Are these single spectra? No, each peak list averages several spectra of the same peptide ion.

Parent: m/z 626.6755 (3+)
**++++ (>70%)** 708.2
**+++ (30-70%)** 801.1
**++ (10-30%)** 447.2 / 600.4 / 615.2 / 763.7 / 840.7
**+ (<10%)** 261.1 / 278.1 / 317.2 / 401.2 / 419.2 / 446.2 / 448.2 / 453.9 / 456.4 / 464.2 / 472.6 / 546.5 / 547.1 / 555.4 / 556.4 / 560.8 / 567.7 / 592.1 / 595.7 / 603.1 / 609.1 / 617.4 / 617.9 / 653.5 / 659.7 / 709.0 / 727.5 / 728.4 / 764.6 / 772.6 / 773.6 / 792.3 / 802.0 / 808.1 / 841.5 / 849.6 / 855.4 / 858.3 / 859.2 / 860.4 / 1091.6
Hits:
- YNGEPLIHVQGDVPLVK (secure)
Mods: none
Molecular formula: C86H136N22O25
Theoretical neutral mass: 1877.0047 Da
Matched intensity: 70%
Backbone bonds with an ion: 7 of 16
Taxon: Schizosaccharomyces pombe
Order taken from the database: Y1-N2, P5-L6, H8-Q10, G11-D12, V13-K17
What each peak is: {"278.1": "b2", "317.2": "b3-H2O", "419.2": "y8-H2O++", "446.2": "b4-H2O", "447.2": "b4-NH3", "448.2": "b4-NH3 isotope", "464.2": "b4", "546.5": "y10++", "555.4": "y5", "556.4": "y5 isotope", "603.1": "y11++", "708.2": "y13++", "727.5": "y7", "728.4": "y7 isotope", "763.7": "y14-H2O++", "772.6": "y14++", "801.1": "y15++", "1091.6": "y10"}

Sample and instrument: organism=Schizosaccharomyces pombe. Fragmentation was carried out by CID. The fragment scans are low resolution (about ±0.5 m/z).